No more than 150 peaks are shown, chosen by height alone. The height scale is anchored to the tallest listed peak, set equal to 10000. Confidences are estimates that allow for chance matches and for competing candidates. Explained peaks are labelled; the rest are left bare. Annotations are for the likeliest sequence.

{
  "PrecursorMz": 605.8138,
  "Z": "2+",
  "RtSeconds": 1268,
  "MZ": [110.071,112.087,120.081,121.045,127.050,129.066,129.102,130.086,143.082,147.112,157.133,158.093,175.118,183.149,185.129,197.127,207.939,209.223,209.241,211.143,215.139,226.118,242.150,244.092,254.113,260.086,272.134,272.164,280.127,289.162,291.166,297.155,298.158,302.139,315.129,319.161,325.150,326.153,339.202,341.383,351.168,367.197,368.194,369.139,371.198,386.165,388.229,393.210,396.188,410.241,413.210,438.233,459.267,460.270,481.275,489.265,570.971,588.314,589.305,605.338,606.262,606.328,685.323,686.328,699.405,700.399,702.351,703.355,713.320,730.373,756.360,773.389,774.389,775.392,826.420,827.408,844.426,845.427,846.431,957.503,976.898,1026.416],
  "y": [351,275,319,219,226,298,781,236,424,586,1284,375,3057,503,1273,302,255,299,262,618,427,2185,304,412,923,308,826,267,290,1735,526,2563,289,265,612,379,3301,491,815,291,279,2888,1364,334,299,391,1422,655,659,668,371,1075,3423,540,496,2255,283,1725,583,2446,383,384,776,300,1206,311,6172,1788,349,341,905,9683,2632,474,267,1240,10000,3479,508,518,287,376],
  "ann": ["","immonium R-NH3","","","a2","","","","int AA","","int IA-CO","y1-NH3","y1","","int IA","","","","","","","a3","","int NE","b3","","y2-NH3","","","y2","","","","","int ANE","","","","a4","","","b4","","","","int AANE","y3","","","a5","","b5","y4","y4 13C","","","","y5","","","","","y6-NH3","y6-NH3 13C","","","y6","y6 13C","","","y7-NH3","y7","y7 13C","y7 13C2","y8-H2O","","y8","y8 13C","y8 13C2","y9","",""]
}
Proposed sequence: D(-h2o)GVIAANEAVNR - 0.85
Chemical formula: C50H83N17O18
Calculated monoisotopic mass: 1209.6102 Da
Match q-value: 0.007

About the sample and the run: Proteins were proteolysed with trypsin. Instrument and fragmentation method: Q Exactive, HCD.